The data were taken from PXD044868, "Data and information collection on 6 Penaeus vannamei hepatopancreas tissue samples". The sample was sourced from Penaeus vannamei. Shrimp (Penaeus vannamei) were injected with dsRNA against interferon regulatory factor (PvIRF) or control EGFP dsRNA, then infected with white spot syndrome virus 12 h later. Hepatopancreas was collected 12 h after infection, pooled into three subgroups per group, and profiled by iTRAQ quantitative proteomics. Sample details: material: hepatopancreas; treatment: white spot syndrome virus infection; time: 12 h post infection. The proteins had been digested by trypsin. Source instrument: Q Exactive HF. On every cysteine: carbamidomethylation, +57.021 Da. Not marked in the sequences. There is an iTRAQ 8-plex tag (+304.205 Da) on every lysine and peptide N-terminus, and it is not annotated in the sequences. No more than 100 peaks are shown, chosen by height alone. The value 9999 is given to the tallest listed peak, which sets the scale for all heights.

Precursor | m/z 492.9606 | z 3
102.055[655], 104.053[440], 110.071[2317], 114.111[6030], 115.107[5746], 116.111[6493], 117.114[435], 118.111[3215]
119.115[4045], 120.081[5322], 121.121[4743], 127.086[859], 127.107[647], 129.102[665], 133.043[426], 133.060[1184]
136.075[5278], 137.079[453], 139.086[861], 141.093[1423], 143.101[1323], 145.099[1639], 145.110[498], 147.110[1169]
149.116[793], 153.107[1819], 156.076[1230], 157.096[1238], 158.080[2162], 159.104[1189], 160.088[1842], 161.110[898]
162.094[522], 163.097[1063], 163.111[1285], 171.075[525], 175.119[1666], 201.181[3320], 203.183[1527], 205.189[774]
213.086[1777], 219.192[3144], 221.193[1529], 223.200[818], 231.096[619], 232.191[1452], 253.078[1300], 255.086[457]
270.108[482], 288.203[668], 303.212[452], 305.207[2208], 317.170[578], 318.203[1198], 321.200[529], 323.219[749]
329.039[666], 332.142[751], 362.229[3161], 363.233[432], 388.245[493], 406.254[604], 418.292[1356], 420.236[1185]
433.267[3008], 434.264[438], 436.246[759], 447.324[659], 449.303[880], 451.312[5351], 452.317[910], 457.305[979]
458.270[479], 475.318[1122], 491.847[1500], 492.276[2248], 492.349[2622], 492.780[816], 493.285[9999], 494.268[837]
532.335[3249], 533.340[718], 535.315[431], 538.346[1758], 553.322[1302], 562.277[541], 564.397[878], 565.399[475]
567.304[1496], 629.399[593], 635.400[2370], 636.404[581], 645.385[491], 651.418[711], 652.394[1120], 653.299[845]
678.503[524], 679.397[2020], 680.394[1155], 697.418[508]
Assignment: QVFYPSK (90%)
Mods: only the fixed ones | Monoisotopic mass: 1475.8598 Da | Bonds covered: 6 of 6 | Protein: Prolyl endopeptidase (C7M84_022428, A0A423U6S1) | Position in protein: 482-488 | Species: Penaeus vannamei | Neutral mass: 1475.860 Da | Order not shown by the fragments: none
Labelled peaks: 116.11 is reporter | 114.11 is reporter | 115.11 is reporter | 451.31 is y1 | 136.08 is Imm-Y | 121.12 is reporter | 119.12 is reporter | 532.34 is b2 | 118.11 is reporter | 433.27 is b1 | 635.40 is y3 | 305.21 is intact tag | 679.40 is b3 | 538.35 is y2 | 318.20 is y3(2+) | 452.32 is y1 iso1 | 533.34 is b2 iso1 | 636.40 is y3 iso1 | 137.08 is Imm-Y iso1 | 117.11 is reporter